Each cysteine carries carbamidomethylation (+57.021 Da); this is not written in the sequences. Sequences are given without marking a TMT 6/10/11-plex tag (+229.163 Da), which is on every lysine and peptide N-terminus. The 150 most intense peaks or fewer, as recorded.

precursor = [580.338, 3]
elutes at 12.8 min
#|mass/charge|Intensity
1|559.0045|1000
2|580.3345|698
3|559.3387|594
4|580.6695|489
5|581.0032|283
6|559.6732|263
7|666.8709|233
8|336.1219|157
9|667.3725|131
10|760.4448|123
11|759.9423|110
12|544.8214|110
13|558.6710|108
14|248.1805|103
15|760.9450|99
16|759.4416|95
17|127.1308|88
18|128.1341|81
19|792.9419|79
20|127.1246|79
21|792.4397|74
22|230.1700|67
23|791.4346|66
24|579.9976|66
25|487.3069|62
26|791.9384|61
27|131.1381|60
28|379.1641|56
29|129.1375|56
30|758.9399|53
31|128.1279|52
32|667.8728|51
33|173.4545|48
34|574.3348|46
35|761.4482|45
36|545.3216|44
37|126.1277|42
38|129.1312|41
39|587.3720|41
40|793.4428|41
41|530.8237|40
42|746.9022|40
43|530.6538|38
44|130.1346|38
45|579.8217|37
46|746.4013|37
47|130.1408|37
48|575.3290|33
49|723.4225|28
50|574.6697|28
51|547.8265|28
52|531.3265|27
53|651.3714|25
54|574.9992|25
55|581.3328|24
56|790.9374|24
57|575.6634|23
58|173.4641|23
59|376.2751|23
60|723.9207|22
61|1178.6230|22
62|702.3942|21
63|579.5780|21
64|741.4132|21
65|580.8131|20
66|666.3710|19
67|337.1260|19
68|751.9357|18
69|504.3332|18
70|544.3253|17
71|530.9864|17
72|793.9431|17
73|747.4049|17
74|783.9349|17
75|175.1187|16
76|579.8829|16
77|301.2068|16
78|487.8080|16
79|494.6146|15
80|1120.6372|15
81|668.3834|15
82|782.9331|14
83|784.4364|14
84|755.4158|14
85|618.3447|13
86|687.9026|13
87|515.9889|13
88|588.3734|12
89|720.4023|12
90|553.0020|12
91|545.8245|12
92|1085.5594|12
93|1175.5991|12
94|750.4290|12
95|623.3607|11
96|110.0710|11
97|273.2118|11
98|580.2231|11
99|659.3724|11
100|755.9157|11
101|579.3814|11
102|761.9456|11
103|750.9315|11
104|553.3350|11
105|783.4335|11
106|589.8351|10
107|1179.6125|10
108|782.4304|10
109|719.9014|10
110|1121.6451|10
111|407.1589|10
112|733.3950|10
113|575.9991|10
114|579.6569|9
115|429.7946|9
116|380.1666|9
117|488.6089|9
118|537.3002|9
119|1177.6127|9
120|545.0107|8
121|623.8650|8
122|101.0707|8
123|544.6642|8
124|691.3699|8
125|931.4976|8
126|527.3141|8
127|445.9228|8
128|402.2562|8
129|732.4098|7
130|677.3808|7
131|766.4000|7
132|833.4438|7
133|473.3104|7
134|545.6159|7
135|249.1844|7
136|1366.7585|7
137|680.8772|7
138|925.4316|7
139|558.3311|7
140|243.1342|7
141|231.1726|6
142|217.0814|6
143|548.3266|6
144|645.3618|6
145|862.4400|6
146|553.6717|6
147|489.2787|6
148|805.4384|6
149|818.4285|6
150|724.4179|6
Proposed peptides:
- ATVKDDM(ox)QK [0.90]
Mods: oxidation on M7
Chemical formula: C66[13C]12H134N15[15N]3O23S
Calculated mass: 1737.9904 Da
Backbone bonds with an ion: 7 of 8
Protein's organism: Homo sapiens
Measured neutral mass: 1737.992 Da
Order not shown by the fragments: V3-K4
Assignments: 101.0707 Imm-Q, 126.1277 tag reporter, 127.1246 tag reporter, 127.1308 tag reporter, 128.1279 tag reporter, 128.1341 tag reporter, 129.1312 tag reporter, 129.1375 tag reporter, 130.1346 tag reporter, 130.1408 tag reporter, 131.1381 tag reporter, 230.1700 cleaved tag, 231.1726 cleaved tag M+1, 273.2118 a1+, 301.2068 b1+, 376.2751 y1+, 402.2562 b2+, 429.7946 b4++, 487.3069 b5++, 487.8080 b5++ M+1, 504.3332 y2+, 544.8214 b6++, 545.3216 b6++ M+1, 545.8245 b6++ M+2, 559.0045 precursor-CH4SO+++, 559.3387 precursor-CH4SO+++ M+1, 559.6732 precursor-CH4SO+++ M+2, 574.3348 precursor-H2O+++, 574.6697 precursor-H2O+++ M+1, 574.9992 precursor-H2O+++ M+2, 575.3290 precursor-H2O+++ M+3, 580.3345 precursor+++, 580.6695 precursor+++ M+1, 581.0032 precursor+++ M+2, 581.3328 precursor+++ M+3, 587.3720 y3-CH4SO+, 588.3734 y3-CH4SO+ M+1, 651.3714 y3+, 687.9026 y8-CH4SO++, 702.3942 y4-CH4SO+, 719.9014 y8++, 720.4023 y8++ M+1, 766.4000 y4+

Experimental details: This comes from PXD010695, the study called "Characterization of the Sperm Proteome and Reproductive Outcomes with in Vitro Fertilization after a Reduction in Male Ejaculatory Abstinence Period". The origin of the sample is Homo sapiens. Enzyme used for proteolysis: trypsin. Spectra were acquired by HCD fragmentation; the instrument was Orbitrap Fusion.